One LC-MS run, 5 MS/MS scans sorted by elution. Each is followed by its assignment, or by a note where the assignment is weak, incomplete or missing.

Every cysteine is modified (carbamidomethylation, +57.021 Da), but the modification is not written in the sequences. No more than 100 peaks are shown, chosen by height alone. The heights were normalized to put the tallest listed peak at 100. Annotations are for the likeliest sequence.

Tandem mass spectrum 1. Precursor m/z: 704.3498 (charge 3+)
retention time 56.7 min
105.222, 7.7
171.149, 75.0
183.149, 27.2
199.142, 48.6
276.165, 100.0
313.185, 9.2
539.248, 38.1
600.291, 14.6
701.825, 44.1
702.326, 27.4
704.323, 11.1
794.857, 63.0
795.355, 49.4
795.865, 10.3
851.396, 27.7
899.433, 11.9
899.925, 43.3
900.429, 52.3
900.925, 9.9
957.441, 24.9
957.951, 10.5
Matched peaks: 276.165 = y2, 539.248 = y10++, 701.825 = y13++, 794.857 = y15++, 851.396 = y16++, 899.925 = y17++, 199.142 = b2, 313.185 = b3, 171.149 = a2, 702.326 = y13++ 13C, 795.355 = y15++ 13C, 900.429 = y17++ 13C, 900.925 = y17++ 13C2
Candidate sequences:
  VVNPLGQ[Deamidated]PIDGRGDVDSDTR | good
Precursor error: -0.7 ppm

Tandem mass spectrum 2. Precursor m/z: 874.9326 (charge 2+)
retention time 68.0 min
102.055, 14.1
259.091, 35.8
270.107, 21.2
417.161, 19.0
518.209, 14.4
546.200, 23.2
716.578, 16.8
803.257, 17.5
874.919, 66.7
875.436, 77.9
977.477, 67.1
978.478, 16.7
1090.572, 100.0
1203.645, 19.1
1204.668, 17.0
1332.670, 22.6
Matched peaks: 977.477 = y8, 1090.572 = y9, 1203.645 = y10, 1332.670 = y11, 417.161 = b4, 546.200 = b5, 270.107 = b3-H2O, 518.209 = a5, 874.919 = parent++, 259.091 = internal EE, 102.055 = immonium E, 978.478 = y8 13C
Candidate sequences:
  ASEEEILTEIRDSQ[Deamidated]K | fair

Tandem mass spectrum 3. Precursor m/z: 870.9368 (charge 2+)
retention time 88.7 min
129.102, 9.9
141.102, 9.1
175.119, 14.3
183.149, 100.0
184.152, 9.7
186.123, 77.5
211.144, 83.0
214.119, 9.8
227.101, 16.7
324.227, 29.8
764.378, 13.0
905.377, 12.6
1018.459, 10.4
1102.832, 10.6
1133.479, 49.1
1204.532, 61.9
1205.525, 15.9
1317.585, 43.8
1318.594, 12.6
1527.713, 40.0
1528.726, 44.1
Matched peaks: 175.119 = y1, 905.377 = y7, 1018.459 = y8, 1133.479 = y9, 1204.532 = y10, 764.378 = y13++, 214.119 = b2, 186.123 = a2, 324.227 = internal PIL
Candidate sequences:
  NVPILADIDDEQ[Deamidated]LER | fair

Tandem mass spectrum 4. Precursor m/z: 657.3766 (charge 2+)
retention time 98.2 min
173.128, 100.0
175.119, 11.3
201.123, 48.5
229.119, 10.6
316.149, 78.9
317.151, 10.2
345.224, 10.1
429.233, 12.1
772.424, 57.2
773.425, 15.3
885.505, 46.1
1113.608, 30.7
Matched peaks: 175.119 = y1, 345.224 = y3, 772.424 = y7, 885.505 = y8, 1113.608 = y10, 201.123 = b2, 316.149 = b3, 429.233 = b4, 173.128 = a2, 229.119 = internal ID, 317.151 = b3 13C, 773.425 = y7 13C
Candidate sequences:
  SIDLIN[Deamidated]QLAGLR | tentative
  SIDLINQ[Deamidated]LAGLR | tentative
The site of the modification is ambiguous.

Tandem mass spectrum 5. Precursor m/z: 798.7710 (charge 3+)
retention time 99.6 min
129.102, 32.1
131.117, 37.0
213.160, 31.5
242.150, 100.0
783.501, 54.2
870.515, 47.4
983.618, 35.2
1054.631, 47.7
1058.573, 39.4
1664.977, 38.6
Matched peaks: 783.501 = y7, 870.515 = y8, 983.618 = y9, 1054.631 = y10, 242.150 = b2, 129.102 = y1-H2O, 213.160 = internal IV
Candidate sequences:
  LQCDDEKPAAIVAISPLLQ[Deamidated]LAK | tentative

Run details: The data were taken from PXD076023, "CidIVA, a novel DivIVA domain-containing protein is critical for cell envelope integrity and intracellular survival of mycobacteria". Conditions of this sample: organism: Mycobacterium smegmatis; material: cell lysate immunoprecipitate; treatment: anti-FLAG pull-down; time: 12 h growth. Proteolysis: trypsin. Fragment spectra were generated by HCD and measured on orbitrap.